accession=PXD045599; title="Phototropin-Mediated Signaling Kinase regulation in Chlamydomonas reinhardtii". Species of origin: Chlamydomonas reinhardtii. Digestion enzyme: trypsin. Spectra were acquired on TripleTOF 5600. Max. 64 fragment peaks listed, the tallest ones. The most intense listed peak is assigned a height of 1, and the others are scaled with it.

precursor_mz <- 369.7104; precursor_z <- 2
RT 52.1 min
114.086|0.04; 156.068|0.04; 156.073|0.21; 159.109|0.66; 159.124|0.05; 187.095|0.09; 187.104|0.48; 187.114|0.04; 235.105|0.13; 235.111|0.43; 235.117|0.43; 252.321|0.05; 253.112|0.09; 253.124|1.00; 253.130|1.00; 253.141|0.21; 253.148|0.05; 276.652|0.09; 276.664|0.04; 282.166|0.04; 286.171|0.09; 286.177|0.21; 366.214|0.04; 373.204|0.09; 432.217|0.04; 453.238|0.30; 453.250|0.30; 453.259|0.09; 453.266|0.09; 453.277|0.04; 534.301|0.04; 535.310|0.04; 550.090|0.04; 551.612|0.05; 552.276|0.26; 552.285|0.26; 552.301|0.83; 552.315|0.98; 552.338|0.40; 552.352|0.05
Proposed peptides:
1. SVVSIPH: 95%
PTMs: none
Formula: C33H55N9O10
Error: -1.3 ppm
Matched intensity: 38%
Bonds covered: 4 of 6
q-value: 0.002
Protein: Fructose-bisphosphate aldolase 1, chloroplastic (ALDCHL, Q42690)
Taxon: Chlamydomonas reinhardtii
Specificity: one end was not made by the enzyme
Order taken from the database: S1-V2, P6-H7
Assignments:
187.104: b2
235.117: y2-18
253.130: y2
276.664: y5^2+
286.177: b3
366.214: y3
373.204: b4
453.250: y4
534.301: y5-18
552.315: y5